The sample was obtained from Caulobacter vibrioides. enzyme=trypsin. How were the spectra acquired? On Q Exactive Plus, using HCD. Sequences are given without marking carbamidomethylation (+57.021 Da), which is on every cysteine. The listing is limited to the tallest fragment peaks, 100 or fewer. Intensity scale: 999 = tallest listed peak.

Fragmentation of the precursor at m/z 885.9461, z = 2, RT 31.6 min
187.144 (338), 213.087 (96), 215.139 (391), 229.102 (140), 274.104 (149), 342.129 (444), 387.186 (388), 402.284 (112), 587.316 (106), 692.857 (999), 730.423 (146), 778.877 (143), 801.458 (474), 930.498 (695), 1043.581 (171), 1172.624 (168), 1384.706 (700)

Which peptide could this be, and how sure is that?
LTGDPDEIEANVDKVR
Posterior probability: 99%

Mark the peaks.
187.14 [a2]; 213.09 [int(DP)]; 215.14 [b2]; 274.10 [int(TGD)]; 342.13 [int(PDE)]; 387.19 [b4]; 402.28 [y3]; 692.86 [y12(2+)]; 730.42 [y6]; 778.88 [y14(2+)]; 801.46 [y7]; 930.50 [y8]; 1043.58 [y9]; 1172.62 [y10]; 1384.71 [y12]

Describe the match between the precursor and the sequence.
Calculated m/z 885.9471 implies an error of -1.1 ppm.

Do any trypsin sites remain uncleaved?
1, located after K14.

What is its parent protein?
Alkylphosphonate utilization operon protein PhnA (CCNA_03100, A0A0H3CBE6), residues 46 to 61.

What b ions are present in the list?
b2 and b4.